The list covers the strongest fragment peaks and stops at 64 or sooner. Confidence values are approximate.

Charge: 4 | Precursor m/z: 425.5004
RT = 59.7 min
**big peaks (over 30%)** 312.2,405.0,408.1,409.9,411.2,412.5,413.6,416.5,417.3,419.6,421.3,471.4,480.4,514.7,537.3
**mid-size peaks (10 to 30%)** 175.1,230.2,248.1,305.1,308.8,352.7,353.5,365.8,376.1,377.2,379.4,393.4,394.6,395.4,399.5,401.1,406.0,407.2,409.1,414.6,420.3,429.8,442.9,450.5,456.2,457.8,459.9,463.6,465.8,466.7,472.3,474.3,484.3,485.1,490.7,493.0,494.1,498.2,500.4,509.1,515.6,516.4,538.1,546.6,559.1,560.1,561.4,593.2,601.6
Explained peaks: y1 at 175.1 | y2 at 312.2 | b5^2 at 480.4 | y3 at 498.2 | b6^2 at 537.3 | b7^2 at 601.6
Assignment: (+229.16)-K(+229.16)AVTTNQWHR
Confidence in the match: 0.98
PTMs: a TMT 6/10/11-plex tag on the N-terminus and a TMT 6/10/11-plex tag on K1
Elemental formula: C70[13C]8H125N21[15N]2O19
Error: -0.4 ppm
Backbone bonds with an ion: 5 of 9
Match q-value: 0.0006
Protein's organism: Homo sapiens

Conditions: The sample under study is from Homo sapiens. Peptides were produced with trypsin as the protease. Instrument used: Orbitrap Fusion. Fragmentation used: CID. Fragment masses are of low resolution, good to about 0.5 m/z.